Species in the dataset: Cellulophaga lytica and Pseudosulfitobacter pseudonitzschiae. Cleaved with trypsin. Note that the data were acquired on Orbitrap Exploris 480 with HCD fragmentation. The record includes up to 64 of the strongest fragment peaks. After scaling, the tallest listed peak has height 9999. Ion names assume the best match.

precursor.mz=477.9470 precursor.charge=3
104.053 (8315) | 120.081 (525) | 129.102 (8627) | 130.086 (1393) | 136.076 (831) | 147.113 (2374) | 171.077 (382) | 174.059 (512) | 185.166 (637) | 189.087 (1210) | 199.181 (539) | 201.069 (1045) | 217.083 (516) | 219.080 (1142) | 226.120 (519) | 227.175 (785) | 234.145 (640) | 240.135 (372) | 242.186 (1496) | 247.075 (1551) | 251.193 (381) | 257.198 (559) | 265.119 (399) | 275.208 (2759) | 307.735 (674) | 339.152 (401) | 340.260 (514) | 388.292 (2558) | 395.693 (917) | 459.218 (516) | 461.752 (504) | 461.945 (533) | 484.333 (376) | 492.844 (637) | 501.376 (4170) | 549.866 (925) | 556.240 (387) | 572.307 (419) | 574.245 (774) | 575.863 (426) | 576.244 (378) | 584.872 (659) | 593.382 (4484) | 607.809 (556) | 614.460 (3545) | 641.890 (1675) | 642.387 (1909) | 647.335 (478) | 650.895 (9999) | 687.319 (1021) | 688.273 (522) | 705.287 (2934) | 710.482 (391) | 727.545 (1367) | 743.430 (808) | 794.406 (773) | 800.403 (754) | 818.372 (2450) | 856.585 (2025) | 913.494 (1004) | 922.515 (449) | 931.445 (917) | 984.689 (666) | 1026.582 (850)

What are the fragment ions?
[(147.113, "y1"), (275.208, "y2"), (388.292, "y3"), (501.376, "y4"), (251.193, "y4++"), (614.460, "y5"), (307.735, "y5++"), (727.545, "y6"), (856.585, "y7"), (984.689, "y8"), (492.844, "y8++"), (549.866, "y9++"), (593.382, "y10++"), (650.895, "y11++"), (247.075, "b2"), (576.244, "b5"), (705.287, "b6"), (818.372, "b7"), (129.102, "y1-H2O"), (130.086, "y1-NH3"), (257.198, "y2-H2O"), (484.333, "y8-NH3++"), (584.872, "y10-NH3++"), (641.890, "y11-H2O++"), (642.387, "y11-NH3++"), (219.080, "a2"), (199.181, "int. IL-CO"), (227.175, "int. IL"), (242.186, "int. LK"), (340.260, "int. ILL"), (459.218, "int. SNKE"), (104.053, "imm. M")]

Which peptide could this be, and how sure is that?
{"MDSNKEILLLKK": 0.99}

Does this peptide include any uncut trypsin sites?
The enzyme failed to cut after K5 and K11, giving a count of 2.

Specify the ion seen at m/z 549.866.
m/z 549.866: y9++, the last 9 residues (NKEILLLKK), charge 2+.